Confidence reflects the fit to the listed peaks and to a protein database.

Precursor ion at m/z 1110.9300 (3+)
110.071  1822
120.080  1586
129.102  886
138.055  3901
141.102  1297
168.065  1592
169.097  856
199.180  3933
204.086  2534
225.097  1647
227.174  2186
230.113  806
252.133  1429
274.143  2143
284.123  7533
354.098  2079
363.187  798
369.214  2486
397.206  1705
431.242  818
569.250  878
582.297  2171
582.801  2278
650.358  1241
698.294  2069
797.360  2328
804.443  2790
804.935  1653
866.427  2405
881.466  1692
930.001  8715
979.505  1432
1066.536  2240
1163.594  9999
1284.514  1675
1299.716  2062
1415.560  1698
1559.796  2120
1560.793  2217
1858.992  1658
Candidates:
1) LLSSGPDLTLQFQAPPGPPNPGLGQGFVLHFK via the M+1 peak (prob. 60%)
Fragment annotation: immonium H = 110.071 | immonium F = 120.080 | y1-H2O = 129.102 | a2 = 199.180 | b2 = 227.174 | int. PPG = 252.133 | y3 = 431.242 | y12²⁺ = 650.358 | y15²⁺ = 804.443 | y17²⁺ = 881.466 | y18²⁺ = 930.001 | y12 = 1299.716 | y18 = 1858.992

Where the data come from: The sample was taken from Homo sapiens. Fragmented by HCD.